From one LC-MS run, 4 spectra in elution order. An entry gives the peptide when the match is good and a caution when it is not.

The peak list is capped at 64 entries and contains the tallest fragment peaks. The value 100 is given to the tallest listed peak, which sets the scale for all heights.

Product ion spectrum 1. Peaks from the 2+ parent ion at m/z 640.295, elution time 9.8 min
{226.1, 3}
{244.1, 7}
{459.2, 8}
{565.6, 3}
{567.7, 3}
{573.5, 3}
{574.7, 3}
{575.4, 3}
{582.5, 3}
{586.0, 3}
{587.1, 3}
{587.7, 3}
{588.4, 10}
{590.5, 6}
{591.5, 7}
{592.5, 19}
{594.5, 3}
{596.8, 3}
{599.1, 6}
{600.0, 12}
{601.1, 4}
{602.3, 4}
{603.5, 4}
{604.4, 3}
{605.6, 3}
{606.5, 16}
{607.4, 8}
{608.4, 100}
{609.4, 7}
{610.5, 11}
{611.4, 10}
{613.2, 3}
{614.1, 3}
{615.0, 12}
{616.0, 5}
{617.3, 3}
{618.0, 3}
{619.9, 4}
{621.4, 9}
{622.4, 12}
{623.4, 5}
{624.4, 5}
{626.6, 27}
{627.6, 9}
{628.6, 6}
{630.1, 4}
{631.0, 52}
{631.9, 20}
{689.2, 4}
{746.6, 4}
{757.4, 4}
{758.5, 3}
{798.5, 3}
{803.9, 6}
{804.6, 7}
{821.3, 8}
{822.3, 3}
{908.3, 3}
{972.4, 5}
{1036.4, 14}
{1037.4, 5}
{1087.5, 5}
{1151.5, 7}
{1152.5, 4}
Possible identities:
#1 KGEM(+15.99)ETESQPK - 99%
Mods: oxidation on M4 | Chemical formula: C51H86N14O22S | Calculated mass: 1278.5762 Da | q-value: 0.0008
Ion assignments: 244.1 y2, 459.2 y4, 588.4 y5, 1151.5 y10, 821.3 b7, 908.3 b8, 1036.4 b9, 226.1 y2-H2O, 631.0 precursor-H2O^2, 822.3 b7 13C, 1037.4 b9 13C, 1152.5 y10 13C

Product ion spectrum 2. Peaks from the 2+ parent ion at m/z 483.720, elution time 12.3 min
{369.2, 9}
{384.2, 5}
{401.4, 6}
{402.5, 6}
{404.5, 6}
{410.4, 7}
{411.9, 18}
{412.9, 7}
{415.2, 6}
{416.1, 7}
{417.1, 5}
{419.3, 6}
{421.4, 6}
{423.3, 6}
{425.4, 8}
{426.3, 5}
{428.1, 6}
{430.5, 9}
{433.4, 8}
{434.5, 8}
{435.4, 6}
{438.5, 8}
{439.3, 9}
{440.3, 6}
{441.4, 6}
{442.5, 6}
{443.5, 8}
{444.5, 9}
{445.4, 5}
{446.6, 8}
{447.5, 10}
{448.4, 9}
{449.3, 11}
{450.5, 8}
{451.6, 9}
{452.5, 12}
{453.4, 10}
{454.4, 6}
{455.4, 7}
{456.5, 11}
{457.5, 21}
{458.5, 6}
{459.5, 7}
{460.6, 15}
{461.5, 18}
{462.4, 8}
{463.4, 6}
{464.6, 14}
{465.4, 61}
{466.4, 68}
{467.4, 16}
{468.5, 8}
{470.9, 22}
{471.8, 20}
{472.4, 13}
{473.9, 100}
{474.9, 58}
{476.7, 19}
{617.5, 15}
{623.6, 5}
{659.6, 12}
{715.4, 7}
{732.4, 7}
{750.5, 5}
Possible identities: unidentified

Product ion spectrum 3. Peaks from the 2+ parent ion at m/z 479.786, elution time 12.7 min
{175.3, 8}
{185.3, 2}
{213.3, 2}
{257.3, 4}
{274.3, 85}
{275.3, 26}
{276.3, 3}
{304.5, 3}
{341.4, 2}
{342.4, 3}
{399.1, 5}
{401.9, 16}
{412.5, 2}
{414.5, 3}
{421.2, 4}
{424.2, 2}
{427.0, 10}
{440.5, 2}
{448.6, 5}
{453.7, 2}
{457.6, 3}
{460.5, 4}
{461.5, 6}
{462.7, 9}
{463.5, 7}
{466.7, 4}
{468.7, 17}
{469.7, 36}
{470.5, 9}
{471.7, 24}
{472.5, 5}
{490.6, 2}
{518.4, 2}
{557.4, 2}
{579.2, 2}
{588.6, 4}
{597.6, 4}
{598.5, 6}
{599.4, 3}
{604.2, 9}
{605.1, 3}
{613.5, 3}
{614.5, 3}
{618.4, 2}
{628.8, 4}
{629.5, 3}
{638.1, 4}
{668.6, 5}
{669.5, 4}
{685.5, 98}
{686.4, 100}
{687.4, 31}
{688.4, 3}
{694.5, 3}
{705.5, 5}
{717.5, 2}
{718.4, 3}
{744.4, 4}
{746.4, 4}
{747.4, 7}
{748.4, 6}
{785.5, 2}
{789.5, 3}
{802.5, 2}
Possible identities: none found

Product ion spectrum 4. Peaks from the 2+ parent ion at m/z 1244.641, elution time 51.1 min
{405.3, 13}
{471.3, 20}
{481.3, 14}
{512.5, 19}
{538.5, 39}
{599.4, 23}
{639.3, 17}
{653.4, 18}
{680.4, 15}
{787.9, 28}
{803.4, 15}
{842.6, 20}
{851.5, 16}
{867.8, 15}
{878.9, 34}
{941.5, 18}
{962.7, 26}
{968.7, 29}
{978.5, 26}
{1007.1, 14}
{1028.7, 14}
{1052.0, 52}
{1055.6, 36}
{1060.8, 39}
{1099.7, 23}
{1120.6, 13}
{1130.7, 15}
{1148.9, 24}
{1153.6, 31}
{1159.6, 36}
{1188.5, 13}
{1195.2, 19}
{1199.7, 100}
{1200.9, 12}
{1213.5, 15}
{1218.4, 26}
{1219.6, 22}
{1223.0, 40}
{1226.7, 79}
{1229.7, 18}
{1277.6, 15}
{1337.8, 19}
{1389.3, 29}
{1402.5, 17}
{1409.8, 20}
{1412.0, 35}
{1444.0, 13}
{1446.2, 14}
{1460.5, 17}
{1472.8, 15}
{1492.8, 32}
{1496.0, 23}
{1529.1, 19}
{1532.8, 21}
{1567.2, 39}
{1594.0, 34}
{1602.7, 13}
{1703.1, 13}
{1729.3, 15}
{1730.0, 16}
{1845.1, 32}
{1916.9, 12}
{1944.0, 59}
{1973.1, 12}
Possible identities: unknown

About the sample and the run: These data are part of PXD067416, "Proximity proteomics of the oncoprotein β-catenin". Source organism: Homo sapiens. Conditions of this sample: strain: HEK293T; material: cells, streptavidin pull-down of biotinylated proteins; treatment: biotin; dose: 50 µM biotin; time: 18 h biotin labelling; medium: DMEM with 10% fetal bovine serum. The proteins underwent trypsin digestion. Instrument: LTQ Orbitrap Velos (fragmentation by CID). Expect fragment mass errors of up to 0.5 m/z.